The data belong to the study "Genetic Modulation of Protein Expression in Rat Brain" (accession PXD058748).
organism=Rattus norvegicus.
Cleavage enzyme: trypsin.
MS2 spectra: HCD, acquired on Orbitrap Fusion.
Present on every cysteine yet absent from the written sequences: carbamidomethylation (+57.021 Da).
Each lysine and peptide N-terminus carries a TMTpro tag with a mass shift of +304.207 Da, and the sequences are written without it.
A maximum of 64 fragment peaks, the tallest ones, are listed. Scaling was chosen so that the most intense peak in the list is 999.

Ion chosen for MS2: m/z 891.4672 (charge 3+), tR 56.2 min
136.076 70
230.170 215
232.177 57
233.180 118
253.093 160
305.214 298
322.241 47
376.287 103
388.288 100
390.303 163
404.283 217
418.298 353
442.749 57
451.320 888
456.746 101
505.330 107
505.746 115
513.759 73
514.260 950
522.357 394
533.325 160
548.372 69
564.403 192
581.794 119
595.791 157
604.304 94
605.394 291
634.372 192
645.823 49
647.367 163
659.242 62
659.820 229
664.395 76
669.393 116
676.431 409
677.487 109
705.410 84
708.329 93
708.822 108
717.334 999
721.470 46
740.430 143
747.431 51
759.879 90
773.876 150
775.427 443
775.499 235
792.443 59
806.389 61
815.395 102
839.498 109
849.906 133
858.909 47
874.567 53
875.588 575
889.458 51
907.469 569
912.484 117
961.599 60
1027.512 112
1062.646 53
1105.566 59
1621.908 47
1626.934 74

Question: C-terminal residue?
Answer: K (lysine).

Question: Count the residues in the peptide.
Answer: 18 residues.

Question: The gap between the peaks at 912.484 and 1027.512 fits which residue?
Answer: Here the gap is 115.028, a match for aspartate (D) with its residue mass of 115.027.

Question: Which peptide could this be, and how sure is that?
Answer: VENQHDYQDITSVVAM[Oxidation]AK (high)

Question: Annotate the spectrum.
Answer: 136.076 -> immonium Y, 253.093 -> internal HD, 305.214 -> whole tag, 376.287 -> a1, 404.283 -> b1, 451.320 -> y1, 456.746 -> b5^2, 505.330 -> a2, 505.746 -> b6-17^2, 514.260 -> b6^2, 522.357 -> y2, 533.325 -> b2, 595.791 -> b7^2, 605.394 -> y3-64, 647.367 -> b3, 659.820 -> b8^2, 669.393 -> y3, 676.431 -> y4-64, 708.329 -> b9-18^2, 708.822 -> b9-17^2, 717.334 -> b9^2, 740.430 -> y4, 747.431 -> a4, 773.876 -> b10^2, 775.427 -> b4, 775.499 -> y5-64, 815.395 -> b11-18^2, 839.498 -> y5, 858.909 -> b12-18^2, 874.567 -> y6-64, 912.484 -> b5, 961.599 -> y7-64, 1027.512 -> b6, 1062.646 -> y8-64